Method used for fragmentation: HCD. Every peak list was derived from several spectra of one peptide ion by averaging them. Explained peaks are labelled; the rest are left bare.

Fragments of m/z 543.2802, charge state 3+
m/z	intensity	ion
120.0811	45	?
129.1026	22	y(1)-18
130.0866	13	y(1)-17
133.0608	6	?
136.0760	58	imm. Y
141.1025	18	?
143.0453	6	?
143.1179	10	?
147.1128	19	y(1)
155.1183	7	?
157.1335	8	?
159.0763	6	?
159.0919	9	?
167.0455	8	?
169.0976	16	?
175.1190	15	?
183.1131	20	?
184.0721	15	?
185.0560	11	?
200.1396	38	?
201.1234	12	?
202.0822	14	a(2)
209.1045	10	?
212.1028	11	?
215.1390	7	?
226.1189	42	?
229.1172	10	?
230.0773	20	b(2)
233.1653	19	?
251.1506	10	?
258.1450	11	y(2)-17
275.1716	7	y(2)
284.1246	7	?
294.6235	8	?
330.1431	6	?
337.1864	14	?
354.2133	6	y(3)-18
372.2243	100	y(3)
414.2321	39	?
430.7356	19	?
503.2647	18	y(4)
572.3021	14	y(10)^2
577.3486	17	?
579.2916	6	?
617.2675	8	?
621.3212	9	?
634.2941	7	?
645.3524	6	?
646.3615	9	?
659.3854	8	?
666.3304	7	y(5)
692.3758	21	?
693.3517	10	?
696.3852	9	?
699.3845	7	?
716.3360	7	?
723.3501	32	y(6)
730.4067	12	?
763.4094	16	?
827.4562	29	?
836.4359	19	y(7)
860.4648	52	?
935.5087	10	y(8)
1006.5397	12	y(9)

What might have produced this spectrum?
- NDAALHAVLGYMPQK | confident, 99%